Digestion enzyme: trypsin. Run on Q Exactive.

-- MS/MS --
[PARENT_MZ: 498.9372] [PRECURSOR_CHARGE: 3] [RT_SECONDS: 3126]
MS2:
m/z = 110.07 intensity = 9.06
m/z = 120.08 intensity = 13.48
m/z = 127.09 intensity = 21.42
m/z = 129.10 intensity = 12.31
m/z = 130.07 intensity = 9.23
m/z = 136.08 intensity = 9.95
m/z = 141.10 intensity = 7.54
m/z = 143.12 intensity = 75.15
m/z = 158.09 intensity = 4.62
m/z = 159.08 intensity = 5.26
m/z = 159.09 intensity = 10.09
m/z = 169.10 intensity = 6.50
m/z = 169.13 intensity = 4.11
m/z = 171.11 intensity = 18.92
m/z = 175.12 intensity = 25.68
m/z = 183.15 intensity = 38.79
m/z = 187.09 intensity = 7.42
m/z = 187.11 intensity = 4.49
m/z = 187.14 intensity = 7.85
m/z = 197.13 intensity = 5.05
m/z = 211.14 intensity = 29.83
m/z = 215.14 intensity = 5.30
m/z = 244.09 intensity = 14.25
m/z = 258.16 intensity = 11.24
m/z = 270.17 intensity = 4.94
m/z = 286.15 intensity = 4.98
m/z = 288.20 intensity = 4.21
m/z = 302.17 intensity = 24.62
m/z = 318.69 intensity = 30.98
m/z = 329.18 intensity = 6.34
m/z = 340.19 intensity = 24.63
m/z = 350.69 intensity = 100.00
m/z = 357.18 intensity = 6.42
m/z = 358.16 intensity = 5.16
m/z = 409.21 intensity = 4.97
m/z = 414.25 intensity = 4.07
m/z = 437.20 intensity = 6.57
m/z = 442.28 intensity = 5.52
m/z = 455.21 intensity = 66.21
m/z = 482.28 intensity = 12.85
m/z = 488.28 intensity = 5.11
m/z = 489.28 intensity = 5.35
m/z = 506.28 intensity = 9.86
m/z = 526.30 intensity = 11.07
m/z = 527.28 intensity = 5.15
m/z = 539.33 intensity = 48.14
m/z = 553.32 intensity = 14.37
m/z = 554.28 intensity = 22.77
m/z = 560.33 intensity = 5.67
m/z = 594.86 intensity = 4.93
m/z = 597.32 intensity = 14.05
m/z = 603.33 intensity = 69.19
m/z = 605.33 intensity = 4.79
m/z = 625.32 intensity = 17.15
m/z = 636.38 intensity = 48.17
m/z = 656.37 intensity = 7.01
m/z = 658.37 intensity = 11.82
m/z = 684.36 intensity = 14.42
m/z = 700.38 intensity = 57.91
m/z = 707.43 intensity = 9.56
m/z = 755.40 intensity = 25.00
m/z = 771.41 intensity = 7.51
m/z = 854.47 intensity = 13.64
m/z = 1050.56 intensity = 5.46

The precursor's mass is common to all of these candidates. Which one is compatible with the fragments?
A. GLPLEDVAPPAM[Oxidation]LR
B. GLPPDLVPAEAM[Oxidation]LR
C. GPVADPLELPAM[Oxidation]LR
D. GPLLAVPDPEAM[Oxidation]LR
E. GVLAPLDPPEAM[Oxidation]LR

A

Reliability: 0.99
Peak annotations: a2 at 143.12, y1-NH3 at 158.09, b2 at 171.11, y1 at 175.12, y5-CH4SO²⁺ at 270.17, y2 at 288.20, y5²⁺ at 302.17, y6-CH4SO²⁺ at 318.69, int(PLE) at 340.19, y6²⁺ at 350.69, int(LED) at 358.16, y4-CH4SO at 442.28, int(PLED) at 455.21, y4 at 506.28, y5-CH4SO at 539.33, int(PLEDV) at 554.28, a6 at 597.32, y5 at 603.33, b6 at 625.32, y6-CH4SO at 636.38, y6 at 700.38, y7 at 771.41, y10-CH4SO at 1050.56
Likely co-fragmented peptide: VWDAGLVAMAGIHR/3 at m/z 499.27, with b2 at 286.15, y4 at 482.28, y5 at 553.32, y6 at 684.36, y7 at 755.40, y8 at 854.47